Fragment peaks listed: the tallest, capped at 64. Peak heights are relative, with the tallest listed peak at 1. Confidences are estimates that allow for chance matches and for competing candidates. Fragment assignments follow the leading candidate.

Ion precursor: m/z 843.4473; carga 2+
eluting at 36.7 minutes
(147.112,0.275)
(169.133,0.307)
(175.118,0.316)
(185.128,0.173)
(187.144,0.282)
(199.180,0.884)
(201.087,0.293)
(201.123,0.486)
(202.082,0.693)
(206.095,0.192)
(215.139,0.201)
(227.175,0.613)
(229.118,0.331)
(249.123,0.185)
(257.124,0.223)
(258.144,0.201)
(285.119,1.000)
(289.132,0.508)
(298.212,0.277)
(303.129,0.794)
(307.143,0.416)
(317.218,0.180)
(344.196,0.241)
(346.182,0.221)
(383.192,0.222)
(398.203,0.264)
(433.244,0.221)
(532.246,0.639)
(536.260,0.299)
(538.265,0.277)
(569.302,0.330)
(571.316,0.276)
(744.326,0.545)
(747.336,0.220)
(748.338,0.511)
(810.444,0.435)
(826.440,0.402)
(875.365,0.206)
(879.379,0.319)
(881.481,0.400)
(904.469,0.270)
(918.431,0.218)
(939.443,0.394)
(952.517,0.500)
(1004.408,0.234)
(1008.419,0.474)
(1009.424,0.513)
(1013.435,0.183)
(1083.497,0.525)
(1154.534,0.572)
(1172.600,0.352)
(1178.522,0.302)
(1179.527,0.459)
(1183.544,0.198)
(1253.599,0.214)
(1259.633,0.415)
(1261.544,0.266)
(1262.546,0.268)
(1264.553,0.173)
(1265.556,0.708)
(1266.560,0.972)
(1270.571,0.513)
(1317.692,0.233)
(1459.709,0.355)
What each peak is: 147.11 y1 +K, 317.22 y3 +GL, 569.30 y5 +HD, 810.44 y8 +GAI, 881.48 y9 +A, 952.52 y10 +A, 1172.60 y12 +GY, 1259.63 y13 +S, 1459.71 y15 +AE, 227.18 b2 +II, 298.21 b3 +A, 199.18 a2
Likeliest peptide: IIAESGYAAGAIHDGLK (0.99)
Theoretical neutral mass: 1684.8784 Da
Mass error: +1.0 ppm
Backbone bonds with an ion: 10 of 16

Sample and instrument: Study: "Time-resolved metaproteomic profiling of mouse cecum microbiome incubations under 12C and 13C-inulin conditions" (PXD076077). Digested with trypsin. Acquisition: HCD on Orbitrap Fusion.